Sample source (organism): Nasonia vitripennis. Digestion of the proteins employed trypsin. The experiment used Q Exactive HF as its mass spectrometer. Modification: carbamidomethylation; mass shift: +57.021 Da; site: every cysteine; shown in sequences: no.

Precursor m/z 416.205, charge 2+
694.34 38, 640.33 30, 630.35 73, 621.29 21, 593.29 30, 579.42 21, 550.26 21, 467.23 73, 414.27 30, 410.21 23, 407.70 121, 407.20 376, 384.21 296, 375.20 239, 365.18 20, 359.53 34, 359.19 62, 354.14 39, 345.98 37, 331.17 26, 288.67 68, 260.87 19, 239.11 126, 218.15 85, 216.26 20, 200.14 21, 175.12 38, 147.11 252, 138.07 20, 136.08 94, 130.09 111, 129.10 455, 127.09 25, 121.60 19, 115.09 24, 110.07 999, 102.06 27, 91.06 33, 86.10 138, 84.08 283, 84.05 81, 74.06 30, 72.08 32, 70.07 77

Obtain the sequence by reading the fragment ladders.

From precursor m/z 416.205 and charge 2+, the neutral mass comes to 830.395 Da.

y ions read from the C-terminal end; the starting point is water plus a proton (19.018):
y1 147.11: +128.09 = K
y2 218.15: +71.04 = A
y3 365.18: +147.03 = M(+15.99)
y5 593.29: +228.11 = maybe D + L/I, or E + V, or M + P; order not shown
y6 694.34: +101.05 = T
Gap from the last y ion to MH+: 137.06 = H

Stepping through the b ions from the N-terminus, beginning from a proton (1.007):
b2 239.11: +238.10 = maybe H + T; order not shown
b3 354.14: +115.03 = D
b4 467.23: +113.09 = L/I
Interval from the last b ion to the full peptide (MH+ less H2O): 346.16 = residues not identified by this step

So the match is HTDLM(+15.99)AK, and its mass works out to 830.396 Da. Note that the steps do not separate L from I.

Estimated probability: 0.99
Peak assignments:
147.11 y1 +K
218.15 y2 +A
365.18 y3 +M(+15.99)
593.29 y5 +DL
694.34 y6 +T
239.11 b2 +HT
354.14 b3 +D
467.23 b4 +L
129.10 y1-H2O
130.09 y1-NH3
200.14 y2-H2O
414.27 y4-CH4SO
630.35 y6-CH4SO
384.21 p-CH4SO²⁺
407.20 p-H2O²⁺
407.70 p-NH3²⁺
74.06 T immonium
84.08 K-NH3 immonium
86.10 L/I immonium
110.07 H immonium